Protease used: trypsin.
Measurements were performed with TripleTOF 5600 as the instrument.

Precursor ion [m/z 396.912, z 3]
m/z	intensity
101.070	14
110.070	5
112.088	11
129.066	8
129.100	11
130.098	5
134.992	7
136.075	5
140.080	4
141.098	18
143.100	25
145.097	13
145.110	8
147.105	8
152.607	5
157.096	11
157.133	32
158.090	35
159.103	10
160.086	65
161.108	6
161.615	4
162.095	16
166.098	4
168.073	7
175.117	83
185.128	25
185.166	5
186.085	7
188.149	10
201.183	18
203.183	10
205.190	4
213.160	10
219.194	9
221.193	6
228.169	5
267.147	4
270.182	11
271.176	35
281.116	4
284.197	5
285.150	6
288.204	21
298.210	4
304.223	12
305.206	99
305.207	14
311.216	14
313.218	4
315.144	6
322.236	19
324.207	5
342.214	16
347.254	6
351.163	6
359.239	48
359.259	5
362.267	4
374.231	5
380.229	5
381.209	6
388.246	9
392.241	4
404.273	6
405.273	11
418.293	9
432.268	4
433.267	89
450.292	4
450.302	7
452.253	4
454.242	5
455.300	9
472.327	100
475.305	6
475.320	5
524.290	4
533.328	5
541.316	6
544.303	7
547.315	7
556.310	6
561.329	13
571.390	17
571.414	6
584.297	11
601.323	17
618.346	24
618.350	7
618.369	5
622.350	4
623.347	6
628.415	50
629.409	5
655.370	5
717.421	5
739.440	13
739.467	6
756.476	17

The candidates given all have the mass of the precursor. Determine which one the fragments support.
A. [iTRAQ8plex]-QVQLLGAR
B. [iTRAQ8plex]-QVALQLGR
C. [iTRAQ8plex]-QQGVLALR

C.

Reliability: 0.90
Fragment matches: {"y1+": 175.117, "y2+": 288.204, "y3+": 359.239, "y4+": 472.327, "y5+": 571.390, "y6+": 628.415, "y7+": 756.476, "b1+": 433.267, "b2+": 561.329, "b3+": 618.350, "b4+": 717.421, "y1-NH3+": 158.090, "y2-NH3+": 271.176, "y3-NH3+": 342.214, "y4-NH3+": 455.300, "y7-NH3+": 739.440, "b2-NH3+": 544.303, "b3-NH3+": 601.323, "a1+": 405.273, "a2+": 533.328, "int(GV-CO)": 129.100, "int(GV)": 157.096, "int(LA-CO)": 157.133, "int(LA)": 185.128, "int(VL-CO)": 185.166, "int(QG)": 186.085, "int(VL)": 213.160, "int(GVL)": 270.182, "int(VLA)": 284.197, "int(LAL)": 298.210, "Q immonium": 101.070, "R-NH3 immonium": 112.088}